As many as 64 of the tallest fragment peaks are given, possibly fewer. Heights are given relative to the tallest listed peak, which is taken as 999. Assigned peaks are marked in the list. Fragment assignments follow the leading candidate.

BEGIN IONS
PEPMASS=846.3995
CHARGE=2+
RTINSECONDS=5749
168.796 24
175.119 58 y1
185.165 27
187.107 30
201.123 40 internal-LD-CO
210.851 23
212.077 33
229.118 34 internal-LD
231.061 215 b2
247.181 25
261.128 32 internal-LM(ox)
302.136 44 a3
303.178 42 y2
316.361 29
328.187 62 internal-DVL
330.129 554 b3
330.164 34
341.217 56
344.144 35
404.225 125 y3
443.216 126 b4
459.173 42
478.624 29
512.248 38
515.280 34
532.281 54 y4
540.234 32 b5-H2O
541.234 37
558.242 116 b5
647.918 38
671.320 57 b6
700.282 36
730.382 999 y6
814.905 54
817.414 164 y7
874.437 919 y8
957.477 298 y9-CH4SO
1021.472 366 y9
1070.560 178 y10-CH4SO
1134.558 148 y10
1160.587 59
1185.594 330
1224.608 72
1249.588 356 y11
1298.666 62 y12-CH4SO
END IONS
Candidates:
1. DDVLDLM(ox)GSPTQTQR, near certain, 99%
Molecular formula: C68H114N20O28S
Backbone bonds with an ion: 12 of 14
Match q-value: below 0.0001
Protein: Outer membrane protein assembly factor BamE domain-containing protein (B9G79_16945, A0A1Z3NCD8)
Protein positions: 37-51
Observed mass: 1690.784 Da

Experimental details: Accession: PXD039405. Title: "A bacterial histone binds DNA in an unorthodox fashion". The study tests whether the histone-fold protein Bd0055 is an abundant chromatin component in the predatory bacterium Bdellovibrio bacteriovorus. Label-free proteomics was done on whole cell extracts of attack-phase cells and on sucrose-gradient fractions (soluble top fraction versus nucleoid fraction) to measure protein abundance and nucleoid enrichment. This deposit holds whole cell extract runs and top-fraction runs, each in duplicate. Conditions of this sample: organism: Bdellovibrio bacteriovorus; material: cells; extract: whole cell extract; method: Q Exactive, HCD, 120 min gradient. The digestion used trypsin. The spectra were recorded with HCD fragmentation.